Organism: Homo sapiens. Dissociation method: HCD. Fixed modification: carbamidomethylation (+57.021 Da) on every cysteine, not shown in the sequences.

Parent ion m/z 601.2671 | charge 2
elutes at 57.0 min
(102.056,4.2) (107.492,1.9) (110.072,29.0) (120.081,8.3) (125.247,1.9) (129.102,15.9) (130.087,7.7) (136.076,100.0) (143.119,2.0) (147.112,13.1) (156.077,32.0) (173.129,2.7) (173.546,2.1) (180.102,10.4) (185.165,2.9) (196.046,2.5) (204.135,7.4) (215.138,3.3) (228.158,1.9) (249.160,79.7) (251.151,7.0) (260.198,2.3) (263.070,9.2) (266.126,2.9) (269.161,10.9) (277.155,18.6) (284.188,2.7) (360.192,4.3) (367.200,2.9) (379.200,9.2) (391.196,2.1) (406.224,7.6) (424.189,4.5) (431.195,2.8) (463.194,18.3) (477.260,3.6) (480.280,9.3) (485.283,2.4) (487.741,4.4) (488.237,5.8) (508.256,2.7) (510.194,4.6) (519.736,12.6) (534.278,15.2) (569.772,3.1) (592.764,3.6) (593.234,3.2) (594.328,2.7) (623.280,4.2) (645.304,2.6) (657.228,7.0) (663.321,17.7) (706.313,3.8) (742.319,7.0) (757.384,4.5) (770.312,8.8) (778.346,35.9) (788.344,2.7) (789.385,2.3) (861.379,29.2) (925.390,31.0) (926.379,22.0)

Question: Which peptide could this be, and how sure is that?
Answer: YLM(ox)DEGAHLH
Match confidence: 99%

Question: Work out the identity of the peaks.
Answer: 136.076 imm. Y | 249.160 a2 | 778.346 y7 | 156.077 y1 | 925.390 y8 | 861.379 y8-CH4SO | 110.072 imm. H | 277.155 b2 | 463.194 y8^2+ | 663.321 y6 | 534.278 y5 | 519.736 y9^2+ | 269.161 y2 | 263.070 internal M(ox)D | 406.224 y3 | 251.151 y2-H2O | 424.189 b3 | 487.741 y9-CH4SO^2+ | 360.192 b3-CH4SO | 102.056 imm. E | 477.260 y4 | 266.126 internal GAH | 431.195 y8-CH4SO^2+ | 645.304 y6-H2O

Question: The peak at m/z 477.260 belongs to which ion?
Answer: The peak at m/z 477.260 is y4: the last 4 residues (AHLH), charge 1+.

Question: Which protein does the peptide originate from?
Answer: UDP-glucose 6-dehydrogenase (UGDH, O60701), residues 356 to 365.

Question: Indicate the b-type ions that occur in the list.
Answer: b2 and b3.

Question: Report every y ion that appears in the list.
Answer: y1, y2, y3, y4, y5, y6, y7, y8 and y9.